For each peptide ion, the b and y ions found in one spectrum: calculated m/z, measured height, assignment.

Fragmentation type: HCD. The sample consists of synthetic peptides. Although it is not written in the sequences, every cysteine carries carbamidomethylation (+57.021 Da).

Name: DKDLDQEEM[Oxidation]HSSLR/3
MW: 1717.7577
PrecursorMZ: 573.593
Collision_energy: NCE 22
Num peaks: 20
175.119 2 y1
244.129 17 b2
300.167 1 y5^2+
359.156 8 b3
373.684 10 y6^2+
375.235 2 y3
438.206 5 y7^2+
462.267 6 y4
472.240 7 b4
566.756 51 y9^2+
587.267 25 b5
599.326 7 y5
624.270 24 y10^2+
629.256 8 b10^2+
672.772 3 b11^2+
680.812 25 y11^2+
738.325 100 y12^2+
746.361 2 y6
844.368 2 b7
973.411 2 b8

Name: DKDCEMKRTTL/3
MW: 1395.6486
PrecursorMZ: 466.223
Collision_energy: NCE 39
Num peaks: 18
132.102 54 y1
233.150 17 y2
244.129 24 b2
309.700 6 y5^2+
359.156 23 b3
375.221 27 y6^2+
439.742 9 y7^2+
490.298 58 y4
519.187 10 b4
519.757 53 y8^2+
577.271 100 y9^2+
618.393 97 y5
633.284 5 b10^2+
641.318 9 y10^2+
648.229 6 b5
749.434 65 y6
878.476 37 y7
1038.507 8 y8

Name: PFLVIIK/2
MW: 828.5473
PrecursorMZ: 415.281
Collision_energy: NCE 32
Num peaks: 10
147.113 92 y1
245.128 80 b2
260.197 74 y2
358.213 100 b3
373.281 46 y3
457.281 89 b4
472.349 36 y4
570.365 17 b5
585.433 62 y5
732.502 76 y6

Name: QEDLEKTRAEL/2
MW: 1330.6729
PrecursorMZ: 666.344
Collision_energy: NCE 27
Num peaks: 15
132.102 9 y1
258.108 29 b2
373.135 25 b3
480.280 22 y8^2+
486.219 12 b4
488.283 23 y4
537.793 74 y9^2+
589.330 72 y5
600.796 91 b10^2+
602.314 23 y10^2+
615.262 22 b5
717.425 100 y6
846.468 97 y7
959.552 42 y8
1074.579 83 y9

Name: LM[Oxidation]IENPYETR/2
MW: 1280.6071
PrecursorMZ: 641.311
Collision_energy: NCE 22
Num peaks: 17
175.119 3 y1
261.127 73 b2
276.167 13 y2
374.211 24 b3
405.209 5 y3
503.253 22 b4
511.251 3 y8^2+
568.273 3 y4
584.769 23 y9^2+
617.296 18 b5
665.325 49 y5
779.368 40 y6
877.412 2 b7
908.411 42 y7
1006.455 5 b8
1021.495 100 y8
1168.530 2 y9

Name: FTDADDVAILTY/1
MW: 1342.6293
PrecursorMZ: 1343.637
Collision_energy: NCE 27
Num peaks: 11
249.123 6 b2
283.129 6 y2
364.150 10 b3
435.187 15 b4
550.214 31 b5
665.241 40 b6
764.310 51 b7
835.347 100 b8
948.431 79 b9
1061.515 21 b10
1162.563 9 b11